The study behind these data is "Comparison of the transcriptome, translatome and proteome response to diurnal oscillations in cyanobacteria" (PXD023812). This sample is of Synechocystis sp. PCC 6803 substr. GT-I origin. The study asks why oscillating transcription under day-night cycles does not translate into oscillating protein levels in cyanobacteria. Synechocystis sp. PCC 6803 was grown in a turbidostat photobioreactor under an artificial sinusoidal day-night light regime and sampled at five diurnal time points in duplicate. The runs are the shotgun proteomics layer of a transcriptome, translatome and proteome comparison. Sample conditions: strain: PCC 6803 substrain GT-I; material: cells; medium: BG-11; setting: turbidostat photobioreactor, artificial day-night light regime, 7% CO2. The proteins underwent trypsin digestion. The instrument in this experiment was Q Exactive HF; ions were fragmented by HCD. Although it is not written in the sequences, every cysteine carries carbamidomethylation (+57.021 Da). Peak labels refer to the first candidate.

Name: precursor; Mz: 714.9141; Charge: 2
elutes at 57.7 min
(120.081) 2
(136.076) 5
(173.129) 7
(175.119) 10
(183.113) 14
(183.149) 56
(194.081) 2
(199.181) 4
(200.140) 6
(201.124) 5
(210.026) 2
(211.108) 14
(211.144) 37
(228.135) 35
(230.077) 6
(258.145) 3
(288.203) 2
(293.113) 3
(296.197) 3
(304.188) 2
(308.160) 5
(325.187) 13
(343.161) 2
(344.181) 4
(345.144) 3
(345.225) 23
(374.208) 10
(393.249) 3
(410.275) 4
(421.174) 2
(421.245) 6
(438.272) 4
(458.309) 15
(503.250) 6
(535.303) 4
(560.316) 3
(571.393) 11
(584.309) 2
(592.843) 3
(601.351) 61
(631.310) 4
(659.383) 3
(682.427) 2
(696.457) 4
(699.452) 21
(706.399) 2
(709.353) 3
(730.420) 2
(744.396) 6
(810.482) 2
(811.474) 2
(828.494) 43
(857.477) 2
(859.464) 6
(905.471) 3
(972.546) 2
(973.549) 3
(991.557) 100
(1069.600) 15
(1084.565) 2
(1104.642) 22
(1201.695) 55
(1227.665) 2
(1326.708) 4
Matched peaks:
y1	175.119
y2	288.203
y3	345.225
y4	458.309
y5	571.393
y6	699.452
y7	828.494
y8	991.557
y9	1104.642
y10	1201.695
y10(2+)	601.351
b2	228.135
b3	325.187
b4	438.272
y6-NH3	682.427
y7-H2O	810.482
y7-NH3	811.474
y8-H2O	973.549
y10-NH3(2+)	592.843
b2-NH3	211.108
b3-NH3	308.160
b4-NH3	421.245
b5-NH3	584.309
a2	200.140
a4	410.275
precursor-NH3(2+)	706.399
int(PL-CO)	183.149
int(PL)	211.144
int(YE)	293.113
int(PLY)	374.208
int(YEQ)	421.174
int(PLYE)	503.250
int(PLYEQ)	631.310
int(PLYEQL)	744.396
Imm-Y	136.076
ID: LNPLYEQLIGLR (confidence 0.99)
Modifications: none
Chemical formula: C66H109N17O18
Calculated monoisotopic mass: 1427.8136 Da
Intensity explained: 83%
Protein: Slr1194 protein (slr1194, P73342)
Location: 192-203
Species: Synechocystis sp.
Order not fixed by the main ion series: L1-N2